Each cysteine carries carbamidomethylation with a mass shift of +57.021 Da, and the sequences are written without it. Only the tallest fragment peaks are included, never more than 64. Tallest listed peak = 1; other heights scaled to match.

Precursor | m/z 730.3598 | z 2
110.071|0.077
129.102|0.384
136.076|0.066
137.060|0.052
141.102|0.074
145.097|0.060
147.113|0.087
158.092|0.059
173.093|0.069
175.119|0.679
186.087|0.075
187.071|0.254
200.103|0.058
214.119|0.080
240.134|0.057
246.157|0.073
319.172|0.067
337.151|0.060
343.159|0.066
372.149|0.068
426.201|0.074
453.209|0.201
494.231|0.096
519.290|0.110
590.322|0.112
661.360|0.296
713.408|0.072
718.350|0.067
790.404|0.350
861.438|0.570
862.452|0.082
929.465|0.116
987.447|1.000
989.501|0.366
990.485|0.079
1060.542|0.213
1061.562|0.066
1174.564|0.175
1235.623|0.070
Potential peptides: {"EGVNAQAEAAGSSLR": "99%"}
Cleavages seen: 10 of 14 | Neutral mass: 1458.705 Da
Fragment ions:
110.071|0.077 n/a
129.102|0.384 n/a
136.076|0.066 n/a
137.060|0.052 n/a
141.102|0.074 n/a
145.097|0.060 n/a
147.113|0.087 n/a
158.092|0.059 y1-NH3
173.093|0.069 n/a
175.119|0.679 y1
186.087|0.075 int. NA
187.071|0.254 b2
200.103|0.058 int. AQ
214.119|0.080 int. VN
240.134|0.057 n/a
246.157|0.073 n/a
319.172|0.067 n/a
337.151|0.060 n/a
343.159|0.066 int. AEAA
372.149|0.068 n/a
426.201|0.074 n/a
453.209|0.201 b5-H2O
494.231|0.096 n/a
519.290|0.110 y5
590.322|0.112 y6
661.360|0.296 y7
713.408|0.072 n/a
718.350|0.067 n/a
790.404|0.350 y8
861.438|0.570 y9
862.452|0.082 n/a
929.465|0.116 n/a
987.447|1.000 n/a
989.501|0.366 y10
990.485|0.079 n/a
1060.542|0.213 y11
1061.562|0.066 n/a
1174.564|0.175 y12
1235.623|0.070 n/a

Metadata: The analysed material came from Myxococcus xanthus DK 1622. Sample conditions: strain: DK1622 derivative. Peptides were produced with trypsin as the protease. Data acquired on Q Exactive.